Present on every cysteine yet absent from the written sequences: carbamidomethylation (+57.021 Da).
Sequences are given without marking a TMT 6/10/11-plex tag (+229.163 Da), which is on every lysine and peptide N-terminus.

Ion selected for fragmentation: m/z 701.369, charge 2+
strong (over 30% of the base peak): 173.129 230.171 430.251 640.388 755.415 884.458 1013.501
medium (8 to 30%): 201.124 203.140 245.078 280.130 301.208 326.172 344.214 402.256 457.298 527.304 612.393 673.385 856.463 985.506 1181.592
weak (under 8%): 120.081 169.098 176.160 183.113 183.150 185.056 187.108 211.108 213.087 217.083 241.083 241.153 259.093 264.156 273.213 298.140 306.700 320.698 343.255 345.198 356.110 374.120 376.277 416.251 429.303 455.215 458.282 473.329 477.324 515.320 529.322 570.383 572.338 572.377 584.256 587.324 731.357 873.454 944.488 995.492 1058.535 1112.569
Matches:
* AEPIDEEVSLA [confident, 99%]
Mods: only the fixed ones; Intensity explained: 80%; Cleavages seen: 9 of 10; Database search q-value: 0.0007; Protein match: Elongation factor 2 (EFT1, P32324); Protein positions: 590-600; Organism: Saccharomyces cerevisiae; Precursor neutral mass: 1400.723 Da; Peptide ends: one end was not made by the enzyme; Residues the ladder does not order: L10-A11
Assignments: 169.098 VS-H2O internal | 173.129 SL-CO internal | 183.113 SL-H2O internal | 187.108 VS internal | 201.124 SL internal | 203.140 y(2) | 217.083 DE-CO internal | 230.171 tag ion | 241.083 EE-H2O internal | 245.078 DE internal | 259.093 EE internal | 273.213 a(1) | 301.208 b(1) | 326.172 PID internal | 356.110 DEE-H2O internal | 374.120 DEE internal | 402.256 a(2) | 430.251 b(2) | 455.215 EPID internal | 527.304 b(3) | 584.256 PIDEE internal | 612.393 a(4) | 640.388 b(4) | 755.415 b(5) | 856.463 a(6) | 884.458 b(6) | 985.506 a(7) | 995.492 b(7)-H2O | 1013.501 b(7) | 1112.569 b(8) | 1181.592 b(9)-H2O

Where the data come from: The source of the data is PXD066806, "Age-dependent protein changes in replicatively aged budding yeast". organism=Saccharomyces cerevisiae. The sample: strain: BY4743 (diploid); material: isolated nuclei. Protease: trypsin. The mass spectrometer was Q Exactive.